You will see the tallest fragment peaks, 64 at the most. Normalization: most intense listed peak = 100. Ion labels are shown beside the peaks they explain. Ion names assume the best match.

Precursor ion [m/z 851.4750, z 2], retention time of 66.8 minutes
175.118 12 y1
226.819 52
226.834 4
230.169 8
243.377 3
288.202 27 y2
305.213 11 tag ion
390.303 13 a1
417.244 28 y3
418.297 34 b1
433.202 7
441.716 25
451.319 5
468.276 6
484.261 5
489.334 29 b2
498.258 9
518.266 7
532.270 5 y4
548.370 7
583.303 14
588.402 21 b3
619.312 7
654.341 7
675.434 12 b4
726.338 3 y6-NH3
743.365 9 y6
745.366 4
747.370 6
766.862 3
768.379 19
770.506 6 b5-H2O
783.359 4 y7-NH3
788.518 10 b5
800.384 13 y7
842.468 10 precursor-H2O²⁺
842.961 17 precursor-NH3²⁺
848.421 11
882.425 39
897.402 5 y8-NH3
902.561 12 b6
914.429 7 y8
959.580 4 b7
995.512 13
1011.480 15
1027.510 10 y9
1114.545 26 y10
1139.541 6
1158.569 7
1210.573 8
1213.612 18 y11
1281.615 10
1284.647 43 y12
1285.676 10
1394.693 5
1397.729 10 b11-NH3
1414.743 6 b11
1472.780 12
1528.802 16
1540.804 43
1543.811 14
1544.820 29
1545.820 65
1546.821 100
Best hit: [TMTpro]-LAVSLNGPNDEIR
Confidence in the match: very strong, 99%
Modifications: a TMTpro tag on the N-terminus
Elemental formula: C67[13C]7H125N19[15N]2O24
Theoretical neutral mass: 1700.9382 Da
Precursor error: -1.6 ppm
Share of listed intensity explained: 40%
Cleavages seen: 11 of 12
Residues whose order the peaks leave open: P8-N9

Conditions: Organism(s): Bdellovibrio bacteriovorus HD100. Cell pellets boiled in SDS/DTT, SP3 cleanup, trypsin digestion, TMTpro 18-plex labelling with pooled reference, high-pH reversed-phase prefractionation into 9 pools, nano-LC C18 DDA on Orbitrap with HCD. The peptides come from proteins digested with trypsin. Tandem mass spectra were obtained on Orbitrap Fusion Lumos.